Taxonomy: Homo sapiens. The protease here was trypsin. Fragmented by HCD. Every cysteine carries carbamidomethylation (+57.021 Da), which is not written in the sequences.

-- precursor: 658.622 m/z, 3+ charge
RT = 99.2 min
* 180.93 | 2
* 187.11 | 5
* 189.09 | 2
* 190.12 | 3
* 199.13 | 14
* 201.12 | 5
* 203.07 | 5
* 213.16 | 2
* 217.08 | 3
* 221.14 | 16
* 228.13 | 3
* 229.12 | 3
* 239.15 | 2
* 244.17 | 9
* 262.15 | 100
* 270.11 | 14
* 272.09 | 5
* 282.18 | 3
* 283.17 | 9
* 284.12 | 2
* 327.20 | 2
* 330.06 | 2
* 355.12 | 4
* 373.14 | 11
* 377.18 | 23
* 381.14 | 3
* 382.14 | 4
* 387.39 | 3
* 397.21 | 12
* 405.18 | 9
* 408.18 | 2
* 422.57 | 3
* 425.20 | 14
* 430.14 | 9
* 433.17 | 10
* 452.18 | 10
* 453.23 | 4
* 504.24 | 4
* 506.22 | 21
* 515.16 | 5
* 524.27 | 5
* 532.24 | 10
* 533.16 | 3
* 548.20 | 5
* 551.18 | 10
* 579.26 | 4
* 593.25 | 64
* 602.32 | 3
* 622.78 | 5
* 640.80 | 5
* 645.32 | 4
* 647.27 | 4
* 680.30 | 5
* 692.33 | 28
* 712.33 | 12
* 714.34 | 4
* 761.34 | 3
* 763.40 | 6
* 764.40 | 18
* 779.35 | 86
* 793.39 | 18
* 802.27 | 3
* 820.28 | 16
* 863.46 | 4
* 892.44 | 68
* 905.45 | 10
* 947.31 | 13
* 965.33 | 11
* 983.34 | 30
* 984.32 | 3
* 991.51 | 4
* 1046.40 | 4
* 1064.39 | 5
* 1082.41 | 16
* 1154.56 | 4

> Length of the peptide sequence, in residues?
The peptide has 18 residues.

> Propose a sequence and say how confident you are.
* DSSTCPGDYVLSVSEN[Deamidated]SR (prob. 0.99)

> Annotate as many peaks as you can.
262.15: y2, 377.18: y3, 506.22: y4, 593.25: y5, 692.33: y6, 779.35: y7, 892.44: y8, 991.51: y9, 1154.56: y10, 712.33: y13^2, 203.07: b2, 551.18: b5, 820.28: b8, 983.34: b9, 1082.41: b10, 761.34: y7-H2O, 272.09: b3-H2O, 373.14: b4-H2O, 533.16: b5-H2O, 802.27: b8-H2O, 965.33: b9-H2O, 1064.39: b10-H2O, 187.11: internal SV, 189.09: internal ST, 201.12: internal LS, 213.16: internal VL, 217.08: internal SE, 270.11: internal PGD, 430.14: internal CPGD, 433.17: internal PGDY, 532.24: internal PGDYV, 645.32: internal PGDYVL